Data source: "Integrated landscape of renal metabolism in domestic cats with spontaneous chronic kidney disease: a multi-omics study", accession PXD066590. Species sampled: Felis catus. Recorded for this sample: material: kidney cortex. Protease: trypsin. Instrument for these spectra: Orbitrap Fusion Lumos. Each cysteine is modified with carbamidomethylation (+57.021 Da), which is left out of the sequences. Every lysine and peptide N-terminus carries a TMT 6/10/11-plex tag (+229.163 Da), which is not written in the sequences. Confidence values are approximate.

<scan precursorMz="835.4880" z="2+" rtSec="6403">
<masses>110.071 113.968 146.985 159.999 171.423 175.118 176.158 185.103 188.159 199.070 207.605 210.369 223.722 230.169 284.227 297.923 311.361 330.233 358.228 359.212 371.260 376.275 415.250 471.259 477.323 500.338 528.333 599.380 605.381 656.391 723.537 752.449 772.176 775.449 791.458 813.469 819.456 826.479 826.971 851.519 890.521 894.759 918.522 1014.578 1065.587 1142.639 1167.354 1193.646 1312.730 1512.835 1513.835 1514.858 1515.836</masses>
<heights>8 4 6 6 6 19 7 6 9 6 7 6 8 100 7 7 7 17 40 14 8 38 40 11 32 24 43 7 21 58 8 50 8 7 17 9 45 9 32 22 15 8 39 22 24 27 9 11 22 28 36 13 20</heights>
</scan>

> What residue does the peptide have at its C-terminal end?
Lysine (K)

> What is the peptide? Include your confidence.
QGIQYVFQTK, high, 99%

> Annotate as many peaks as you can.
- 230.169: cleaved tag
- 656.391: b4
- 752.449: y4
- 819.456: b5
- 528.333: b3
- 358.228: b1
- 415.250: b2
- 918.522: b6
- 376.275: y1
- 826.971: p-NH3²⁺
- 477.323: y2
- 1142.639: y7
- 500.338: a3
- 1065.587: b7
- 1014.578: y6
- 851.519: y5
- 605.381: y3
- 330.233: a1
- 791.458: a5
- 1193.646: b8
- 826.479: p-H2O²⁺

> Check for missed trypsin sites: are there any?
Missed cleavages: none.